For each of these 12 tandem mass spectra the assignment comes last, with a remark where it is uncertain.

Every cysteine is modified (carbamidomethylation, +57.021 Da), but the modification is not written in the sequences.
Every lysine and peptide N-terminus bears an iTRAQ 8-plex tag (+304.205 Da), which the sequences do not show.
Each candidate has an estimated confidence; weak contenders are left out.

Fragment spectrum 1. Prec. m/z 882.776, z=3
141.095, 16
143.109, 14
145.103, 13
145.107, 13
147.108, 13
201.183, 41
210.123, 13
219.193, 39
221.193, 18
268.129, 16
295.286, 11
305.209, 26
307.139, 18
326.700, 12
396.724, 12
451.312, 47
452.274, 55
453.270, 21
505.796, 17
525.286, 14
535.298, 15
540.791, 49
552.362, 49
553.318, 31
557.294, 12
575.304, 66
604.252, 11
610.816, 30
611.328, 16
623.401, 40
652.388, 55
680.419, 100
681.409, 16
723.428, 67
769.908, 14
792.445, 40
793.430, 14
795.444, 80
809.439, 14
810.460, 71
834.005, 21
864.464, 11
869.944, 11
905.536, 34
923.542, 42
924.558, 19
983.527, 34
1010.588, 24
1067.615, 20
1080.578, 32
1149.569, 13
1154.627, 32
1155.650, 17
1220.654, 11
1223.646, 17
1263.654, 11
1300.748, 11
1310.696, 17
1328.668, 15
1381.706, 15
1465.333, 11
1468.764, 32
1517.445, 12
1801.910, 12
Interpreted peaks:
680.42  y4
795.44  y5
810.46  b5
723.43  b4
575.30  y9-H2O(2+)
652.39  b3
452.27  b1
552.36  y2
540.79  y8(2+)
451.31  y1
923.54  b6
623.40  y3
792.45  b5-H2O
983.53  y7
905.54  b6-H2O
1080.58  y8
1468.76  b13-H3PO4
1154.63  b9
553.32  b2
610.82  y10-H2O(2+)
305.21  tag ion
1010.59  b7
1223.65  b10-H3PO4
1310.70  b11-H3PO4
1381.71  b12-H3PO4
869.94  y16-H3PO4(2+)
864.46  y6-H2O
Suggested sequence: FTVASISGSS(+79.97)SASPTSN(+0.98)GATK
Match probability: 90%
Organism: Phaeodactylum tricornutum | Order not fixed by the main ion series: G8-S9, S10-S13, T15-S16

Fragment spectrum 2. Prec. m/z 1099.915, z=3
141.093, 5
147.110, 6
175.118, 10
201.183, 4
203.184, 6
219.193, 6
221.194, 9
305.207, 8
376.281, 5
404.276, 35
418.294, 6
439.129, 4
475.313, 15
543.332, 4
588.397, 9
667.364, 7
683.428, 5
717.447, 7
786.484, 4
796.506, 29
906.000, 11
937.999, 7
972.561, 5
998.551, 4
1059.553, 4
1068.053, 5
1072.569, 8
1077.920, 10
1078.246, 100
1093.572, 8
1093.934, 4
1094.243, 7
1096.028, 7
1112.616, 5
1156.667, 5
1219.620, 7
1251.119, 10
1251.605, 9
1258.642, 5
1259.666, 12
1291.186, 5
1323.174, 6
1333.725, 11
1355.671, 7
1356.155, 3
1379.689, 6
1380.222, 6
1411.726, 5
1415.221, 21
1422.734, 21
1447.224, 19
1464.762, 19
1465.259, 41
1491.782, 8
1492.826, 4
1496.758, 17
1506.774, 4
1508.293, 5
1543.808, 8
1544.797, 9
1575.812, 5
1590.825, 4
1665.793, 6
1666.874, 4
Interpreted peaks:
1078.25  prec-CH4SO(3+)
404.28  b1
796.51  y7
1415.22  y26-CH4SO(2+)
1422.73  y12
1447.22  y26(2+)
1496.76  b25-NH3(2+)
475.31  b2
1259.67  y11
1251.12  b20(2+)
175.12  y1
588.40  b3
1093.57  prec-H2O(3+)
717.45  b4
938.00  b15(2+)
1665.79  y15
1112.62  y10
1411.73  y25(2+)
683.43  y6
376.28  a1
998.55  y9
Suggested sequence: VALEAM(+15.99)ILARNEGADYFNSDIGPQILR as its M+1 isotope
Match probability: 90%
Organism: Phaeodactylum tricornutum | Order not fixed by the main ion series: A5-E12, G13-D15, S19-D20, G22-L26

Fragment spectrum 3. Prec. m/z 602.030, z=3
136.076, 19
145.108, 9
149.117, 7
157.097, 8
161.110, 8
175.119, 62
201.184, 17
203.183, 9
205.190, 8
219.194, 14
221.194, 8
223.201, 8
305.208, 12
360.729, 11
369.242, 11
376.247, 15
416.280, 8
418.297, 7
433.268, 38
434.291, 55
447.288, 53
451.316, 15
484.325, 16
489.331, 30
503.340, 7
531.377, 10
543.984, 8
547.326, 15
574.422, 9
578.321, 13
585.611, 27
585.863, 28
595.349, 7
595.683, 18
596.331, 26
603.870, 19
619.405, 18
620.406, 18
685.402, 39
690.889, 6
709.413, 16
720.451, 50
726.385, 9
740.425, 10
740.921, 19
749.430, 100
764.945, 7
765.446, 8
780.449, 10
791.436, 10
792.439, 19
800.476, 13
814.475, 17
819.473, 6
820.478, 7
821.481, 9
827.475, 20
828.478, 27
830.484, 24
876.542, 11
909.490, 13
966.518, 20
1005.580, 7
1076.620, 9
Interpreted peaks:
175.12  y1
447.29  y8(2+)
720.45  y6-NH3
685.40  y12(2+)
433.27  b1
596.33  b2
966.52  b6
603.87  y11(2+)
136.08  imm(Y)
595.68  prec-NH3(3+)
814.48  b12(2+)
709.41  b3
484.33  y4
547.33  y10(2+)
578.32  b2-H2O
909.49  b5
876.54  y8-NH3
369.24  y6(2+)
360.73  y6-NH3(2+)
780.45  b4
1076.62  y10-NH3
157.10  internal-GV
765.45  b11(2+)+i
595.35  prec-H2O(3+)
764.95  b11(2+)
1005.58  y9-NH3
Suggested sequence: QYLAEGVPRPLVR as its M+2 isotope
Match probability: 99%
Organism: Phaeodactylum tricornutum | Order not fixed by the main ion series: P8-R9, P10-L11

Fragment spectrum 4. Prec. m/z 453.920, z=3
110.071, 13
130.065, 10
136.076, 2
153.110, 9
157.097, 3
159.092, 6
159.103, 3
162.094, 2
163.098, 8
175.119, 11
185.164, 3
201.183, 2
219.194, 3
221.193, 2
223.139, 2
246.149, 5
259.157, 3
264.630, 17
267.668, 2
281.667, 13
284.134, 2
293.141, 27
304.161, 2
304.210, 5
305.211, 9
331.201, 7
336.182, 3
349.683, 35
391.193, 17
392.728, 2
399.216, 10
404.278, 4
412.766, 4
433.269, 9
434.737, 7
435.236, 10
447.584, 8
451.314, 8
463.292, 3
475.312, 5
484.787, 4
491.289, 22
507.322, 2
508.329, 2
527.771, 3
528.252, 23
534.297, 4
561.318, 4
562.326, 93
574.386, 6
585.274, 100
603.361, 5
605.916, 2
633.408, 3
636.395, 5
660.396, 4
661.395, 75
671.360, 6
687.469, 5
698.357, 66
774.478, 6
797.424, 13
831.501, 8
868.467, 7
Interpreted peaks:
585.27  y5
562.33  b2
661.40  b3
698.36  y6
349.68  y6(2+)
293.14  y5(2+)
528.25  y4
491.29  b1
391.19  y3
264.63  y4(2+)
110.07  imm(H)
797.42  y7
175.12  y1
399.22  y7(2+)
435.24  y8(2+)+i
305.21  tag ion
831.50  b5
447.58  prec-H2O(3+)
434.74  y8(2+)
868.47  y8
774.48  b4
159.09  imm(W)
484.79  b6(2+)
633.41  a3
463.29  a1
284.13  y5-H2O(2+)
304.16  y2
Suggested sequence: WAVIGHSER as its M+1 isotope
Match probability: 99%
Organism: Phaeodactylum tricornutum | Order not fixed by the main ion series: none

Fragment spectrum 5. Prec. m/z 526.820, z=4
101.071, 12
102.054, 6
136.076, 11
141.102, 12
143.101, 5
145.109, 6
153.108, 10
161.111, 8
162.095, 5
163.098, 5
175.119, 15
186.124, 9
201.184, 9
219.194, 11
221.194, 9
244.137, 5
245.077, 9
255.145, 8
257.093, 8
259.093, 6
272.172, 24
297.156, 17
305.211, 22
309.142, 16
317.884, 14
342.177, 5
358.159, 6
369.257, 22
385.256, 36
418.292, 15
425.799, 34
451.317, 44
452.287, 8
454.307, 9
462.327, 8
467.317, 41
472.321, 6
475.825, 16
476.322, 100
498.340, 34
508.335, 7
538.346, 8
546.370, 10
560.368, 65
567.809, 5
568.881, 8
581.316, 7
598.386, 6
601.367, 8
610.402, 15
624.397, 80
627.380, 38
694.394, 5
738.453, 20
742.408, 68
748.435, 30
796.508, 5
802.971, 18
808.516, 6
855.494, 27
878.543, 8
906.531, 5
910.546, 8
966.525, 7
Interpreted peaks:
476.32  b3(2+)
624.40  b6(2+)
742.41  y6
560.37  b5(2+)
467.32  b3-H2O(2+)
627.38  y5
385.26  y3
425.80  b2(2+)
498.34  y4
855.49  y7
272.17  y2
369.26  b1(2+)
305.21  tag ion
738.45  b8(2+)
802.97  b9(2+)
297.16  internal-PAQ
175.12  y1
101.07  imm(Q)
245.08  internal-DE
255.15  y2-NH3
966.53  y8-NH3
102.05  imm(E)
358.16  internal-LDE
567.81  y10-NH3(2+)
Suggested sequence: KLTPAQLDEILPR as its M+2 isotope
Match probability: 99%
Organism: Phaeodactylum tricornutum | Order not fixed by the main ion series: P4-A5

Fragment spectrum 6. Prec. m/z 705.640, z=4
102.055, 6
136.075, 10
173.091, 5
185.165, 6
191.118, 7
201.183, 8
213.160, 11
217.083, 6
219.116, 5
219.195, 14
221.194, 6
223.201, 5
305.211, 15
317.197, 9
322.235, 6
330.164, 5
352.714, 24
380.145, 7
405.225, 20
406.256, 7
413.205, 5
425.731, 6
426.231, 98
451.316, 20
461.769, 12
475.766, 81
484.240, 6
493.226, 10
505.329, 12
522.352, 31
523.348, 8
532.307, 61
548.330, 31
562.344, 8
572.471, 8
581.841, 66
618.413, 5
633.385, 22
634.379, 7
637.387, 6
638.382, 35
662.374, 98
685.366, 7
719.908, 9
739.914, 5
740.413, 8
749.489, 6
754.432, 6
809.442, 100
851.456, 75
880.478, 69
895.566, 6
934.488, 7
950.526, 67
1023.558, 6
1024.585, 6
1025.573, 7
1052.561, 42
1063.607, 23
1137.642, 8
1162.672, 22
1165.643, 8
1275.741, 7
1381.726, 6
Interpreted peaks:
809.44  y4
662.37  y3
851.46  b6
880.48  y5
950.53  b7
1052.56  y7
548.33  y2
1063.61  b8
633.39  b4
1162.67  b9
405.23  y4(2+)
451.32  y1
305.21  tag ion
505.33  b2
213.16  internal-VL
493.23  internal-LYSE
136.08  imm(Y)
1165.64  y8
562.34  b3
406.26  b1
934.49  y6-NH3
380.15  internal-YSE
102.06  imm(E)
185.17  internal-VL-CO
1381.73  y10
217.08  internal-SE
330.16  internal-SEI
173.09  internal-TA
Suggested sequence: TVGAAM(+15.99)VLVLYSEITAAFND(-18.01)K
Match probability: 90%
Organism: Phaeodactylum tricornutum | Order not fixed by the main ion series: A5-M6, L10-Y11, S12-E13, T15-A16

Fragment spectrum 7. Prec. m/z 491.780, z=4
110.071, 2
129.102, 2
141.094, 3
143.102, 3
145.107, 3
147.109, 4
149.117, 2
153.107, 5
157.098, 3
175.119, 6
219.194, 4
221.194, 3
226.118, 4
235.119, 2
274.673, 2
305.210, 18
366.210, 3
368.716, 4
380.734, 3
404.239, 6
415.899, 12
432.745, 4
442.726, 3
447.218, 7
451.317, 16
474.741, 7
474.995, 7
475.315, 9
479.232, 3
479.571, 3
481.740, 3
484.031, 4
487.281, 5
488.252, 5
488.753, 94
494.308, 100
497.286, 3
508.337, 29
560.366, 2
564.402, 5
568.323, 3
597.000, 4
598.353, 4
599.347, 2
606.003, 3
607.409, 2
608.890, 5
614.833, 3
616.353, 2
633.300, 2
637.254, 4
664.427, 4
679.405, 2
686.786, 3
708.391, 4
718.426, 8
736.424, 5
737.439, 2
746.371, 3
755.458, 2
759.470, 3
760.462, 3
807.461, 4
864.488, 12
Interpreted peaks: no assignments
Suggested sequence: none found

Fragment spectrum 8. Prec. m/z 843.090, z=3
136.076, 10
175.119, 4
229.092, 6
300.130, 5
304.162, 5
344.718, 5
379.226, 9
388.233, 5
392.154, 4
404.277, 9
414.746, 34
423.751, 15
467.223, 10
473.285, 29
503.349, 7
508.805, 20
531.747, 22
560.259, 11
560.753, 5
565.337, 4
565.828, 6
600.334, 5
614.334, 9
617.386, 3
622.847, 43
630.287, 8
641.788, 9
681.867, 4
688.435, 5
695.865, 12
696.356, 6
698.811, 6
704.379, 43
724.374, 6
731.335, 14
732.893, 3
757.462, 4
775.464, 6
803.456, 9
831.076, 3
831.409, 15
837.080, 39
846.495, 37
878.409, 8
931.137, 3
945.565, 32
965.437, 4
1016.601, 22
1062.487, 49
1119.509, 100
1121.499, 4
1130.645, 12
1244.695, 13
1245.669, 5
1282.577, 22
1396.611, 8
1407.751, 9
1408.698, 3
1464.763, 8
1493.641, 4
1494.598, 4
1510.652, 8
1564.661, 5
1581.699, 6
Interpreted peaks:
1119.51  y9
1062.49  y8
837.08  prec-NH3(3+)
846.50  b6
945.57  b7
1016.60  b8
531.75  y8(2+)
1282.58  y10
731.34  y5
1244.70  b10
1130.65  b9
560.26  y9(2+)
467.22  y3
136.08  imm(Y)
641.79  y10(2+)
404.28  b1
1407.75  b11
630.29  y4
1464.76  b12
1510.65  y12
878.41  y6
1396.61  y11
503.35  b2
775.46  b5
1581.70  y13
229.09  internal-NN
698.81  y11(2+)
1564.66  y13-NH3
300.13  internal-ANN
688.44  b4
304.16  y2
965.44  y7
175.12  y1
1493.64  y12-NH3
392.15  internal-NNY
617.39  b3
Suggested sequence: VVNASAVANNYGPSFTYYER as its M+1 isotope
Match probability: 99%
Organism: Phaeodactylum tricornutum | Order not fixed by the main ion series: none

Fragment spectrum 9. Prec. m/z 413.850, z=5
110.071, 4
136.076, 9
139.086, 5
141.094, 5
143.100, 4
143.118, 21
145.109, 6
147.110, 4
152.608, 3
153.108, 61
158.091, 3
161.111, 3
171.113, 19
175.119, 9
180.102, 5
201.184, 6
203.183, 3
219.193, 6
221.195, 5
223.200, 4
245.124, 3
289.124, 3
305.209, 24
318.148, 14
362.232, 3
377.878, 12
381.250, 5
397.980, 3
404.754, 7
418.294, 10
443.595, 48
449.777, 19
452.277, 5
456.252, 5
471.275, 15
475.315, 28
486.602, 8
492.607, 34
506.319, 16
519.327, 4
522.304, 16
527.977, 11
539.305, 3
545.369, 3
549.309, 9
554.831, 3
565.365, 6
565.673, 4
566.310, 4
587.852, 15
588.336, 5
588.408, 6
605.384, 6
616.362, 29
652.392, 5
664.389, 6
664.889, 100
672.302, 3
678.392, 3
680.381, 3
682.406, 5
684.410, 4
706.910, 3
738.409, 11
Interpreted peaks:
664.89  y9(2+)
443.60  y9(3+)
492.61  y10(3+)
616.36  y8(2+)
475.32  b2
305.21  tag ion
143.12  internal-GI-CO
449.78  y5(2+)
171.11  internal-GI
506.32  y6(2+)
587.85  y7(2+)
318.15  internal-GIM(+15.99)
738.41  y10(2+)
418.29  b1
136.08  imm(Y)
549.31  y12(3+)
588.41  b3
605.38  y3
381.25  y4(2+)
110.07  imm(H)
Suggested sequence: IGIM(+15.99)PGYIHRPGK as its M+2 isotope
Match probability: 99%
Organism: Phaeodactylum tricornutum | Order not fixed by the main ion series: P11-K13

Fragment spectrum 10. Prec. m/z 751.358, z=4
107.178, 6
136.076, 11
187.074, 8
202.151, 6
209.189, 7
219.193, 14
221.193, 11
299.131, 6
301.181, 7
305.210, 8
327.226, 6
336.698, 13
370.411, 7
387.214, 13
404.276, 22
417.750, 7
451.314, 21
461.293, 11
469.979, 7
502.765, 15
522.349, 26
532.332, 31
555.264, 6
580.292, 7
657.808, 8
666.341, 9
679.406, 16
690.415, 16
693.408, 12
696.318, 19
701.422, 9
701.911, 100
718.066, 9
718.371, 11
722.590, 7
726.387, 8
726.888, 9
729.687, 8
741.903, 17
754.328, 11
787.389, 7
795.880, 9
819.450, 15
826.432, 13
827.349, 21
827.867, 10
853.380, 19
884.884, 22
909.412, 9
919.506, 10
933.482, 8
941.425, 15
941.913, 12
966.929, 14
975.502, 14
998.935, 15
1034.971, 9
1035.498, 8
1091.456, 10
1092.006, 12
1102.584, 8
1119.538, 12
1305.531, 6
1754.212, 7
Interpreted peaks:
532.33  b2
884.88  y15(2+)
404.28  b1
696.32  y12(2+)
690.42  b4
819.45  b5
941.43  y16(2+)
998.94  y17(2+)
966.93  y17-CH4SO(2+)
1119.54  b8
1091.46  y19(2+)
305.21  tag ion
933.48  b6
Suggested sequence: VQSAENADLDFDAVQRGDAEM(+15.99)ENR as its M+2 isotope
Match probability: 90%
Organism: Phaeodactylum tricornutum | Order not fixed by the main ion series: S3-A4, D10-D12, A13-R24

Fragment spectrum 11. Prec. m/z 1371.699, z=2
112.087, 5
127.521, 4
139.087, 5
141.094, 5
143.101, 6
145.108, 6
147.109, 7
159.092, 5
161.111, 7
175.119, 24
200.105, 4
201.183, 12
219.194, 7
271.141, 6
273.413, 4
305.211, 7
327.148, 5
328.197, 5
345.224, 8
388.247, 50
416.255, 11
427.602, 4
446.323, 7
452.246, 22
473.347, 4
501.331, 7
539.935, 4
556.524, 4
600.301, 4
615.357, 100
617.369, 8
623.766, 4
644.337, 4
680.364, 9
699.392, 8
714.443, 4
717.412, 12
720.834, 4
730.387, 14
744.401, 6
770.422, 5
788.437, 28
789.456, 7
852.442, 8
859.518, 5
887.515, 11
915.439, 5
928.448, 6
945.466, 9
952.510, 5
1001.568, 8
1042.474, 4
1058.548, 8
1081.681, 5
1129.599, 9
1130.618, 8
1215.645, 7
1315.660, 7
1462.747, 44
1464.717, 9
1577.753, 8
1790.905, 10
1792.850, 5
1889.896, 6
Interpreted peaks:
615.36  y6
1462.75  y13
175.12  y1
452.25  b1
730.39  y7
717.41  b4-CH4SO
416.26  y4
887.52  b6-CH4SO
1790.91  y17
680.36  b3
945.47  y9
1129.60  y11
1577.75  y14
1058.55  y10
852.44  b5
345.22  y3
1315.66  y12
501.33  b2-CH4SO
305.21  tag ion
1215.65  b10-CH4SO
271.14  internal-AQA
928.45  y9-NH3
328.20  y3-NH3
159.09  imm(W)
112.09  imm(R-NH3)
Suggested sequence: M(+15.99)LDTAVGGVDFWALNTDAQALGR as its M+1 isotope
Match probability: 99%
Organism: Phaeodactylum tricornutum | Order not fixed by the main ion series: L2-D3, T4-A5, G7-V9, N15-T16, A18-Q19, L21-G22

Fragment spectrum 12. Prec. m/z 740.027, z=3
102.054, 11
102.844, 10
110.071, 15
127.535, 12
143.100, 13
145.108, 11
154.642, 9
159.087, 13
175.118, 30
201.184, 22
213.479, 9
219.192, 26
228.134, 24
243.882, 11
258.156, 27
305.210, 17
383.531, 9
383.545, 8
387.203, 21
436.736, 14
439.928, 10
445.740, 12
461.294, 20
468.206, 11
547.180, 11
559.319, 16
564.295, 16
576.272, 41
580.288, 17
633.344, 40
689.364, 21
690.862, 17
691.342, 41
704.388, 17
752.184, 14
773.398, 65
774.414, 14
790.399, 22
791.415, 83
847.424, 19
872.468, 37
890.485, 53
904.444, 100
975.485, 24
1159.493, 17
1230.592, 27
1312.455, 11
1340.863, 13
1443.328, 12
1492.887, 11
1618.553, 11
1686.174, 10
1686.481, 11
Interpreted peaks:
904.44  y9
791.42  b6
773.40  b6-H2O
890.49  b7
576.27  y5
633.34  b4
872.47  b7-H2O
175.12  y1
258.16  y2-H2O
1230.59  y13-H3PO4
975.49  y10
790.40  y7
689.36  y6
461.29  b2
847.42  y8
305.21  tag ion
704.39  b5
102.05  imm(E)
Suggested sequence: GVGDASVVSS(+79.97)AGGTLGENTR
Match probability: 55%
Competing matches: GVGDASVVS(+79.97)SAGGTLGENTR (prob. 45%)
Positional isomers that this scan does not fully resolve.
Organism: Phaeodactylum tricornutum

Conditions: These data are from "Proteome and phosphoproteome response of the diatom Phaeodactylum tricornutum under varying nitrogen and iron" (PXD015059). The sample derives from Phaeodactylum tricornutum. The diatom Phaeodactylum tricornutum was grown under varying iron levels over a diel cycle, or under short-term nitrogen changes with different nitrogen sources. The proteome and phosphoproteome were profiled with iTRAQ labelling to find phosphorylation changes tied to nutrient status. The protein sample was treated with trypsin for digestion. Instrument of acquisition: LTQ Orbitrap Velos.